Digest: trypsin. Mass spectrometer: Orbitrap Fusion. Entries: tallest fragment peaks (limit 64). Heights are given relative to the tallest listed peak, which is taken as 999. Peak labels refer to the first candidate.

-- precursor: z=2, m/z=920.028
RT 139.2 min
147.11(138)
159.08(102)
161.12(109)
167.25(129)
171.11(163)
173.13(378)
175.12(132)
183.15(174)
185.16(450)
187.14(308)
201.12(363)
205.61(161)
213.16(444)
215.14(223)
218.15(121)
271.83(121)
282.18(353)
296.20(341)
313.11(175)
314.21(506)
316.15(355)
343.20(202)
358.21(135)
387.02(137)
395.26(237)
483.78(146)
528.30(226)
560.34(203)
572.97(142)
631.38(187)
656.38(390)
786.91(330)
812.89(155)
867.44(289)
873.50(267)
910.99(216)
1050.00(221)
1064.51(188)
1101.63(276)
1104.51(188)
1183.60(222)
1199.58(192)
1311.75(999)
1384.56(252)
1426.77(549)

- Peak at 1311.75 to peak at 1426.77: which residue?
  For a gap of 115.02, the match is aspartate (D), with residue mass 115.03.

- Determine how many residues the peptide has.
  17 residues long.

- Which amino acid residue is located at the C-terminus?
  Lysine [K].

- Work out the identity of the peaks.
  y1+ 147.11, int. AV 171.11, int. VT-CO 173.13, a2+ 185.16, int. VT 201.12, b2+ 213.16, b3-H2O+ 296.20, b3+ 314.21, int. TVD 316.15, b4-H2O+ 395.26, b5+ 528.30, y5+ 560.34, y6+ 631.38, y12++ 656.38, y8+ 873.50, y12+ 1311.75, y13+ 1426.77

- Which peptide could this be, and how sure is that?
  #1 IVTVDPLDLELAVNTVK [99%]

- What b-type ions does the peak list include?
  b2, b3 and b5.

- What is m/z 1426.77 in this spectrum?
  m/z 1426.77 is due to y13+, that is, the last 13 residues (DPLDLELAVNTVK), charge 1+.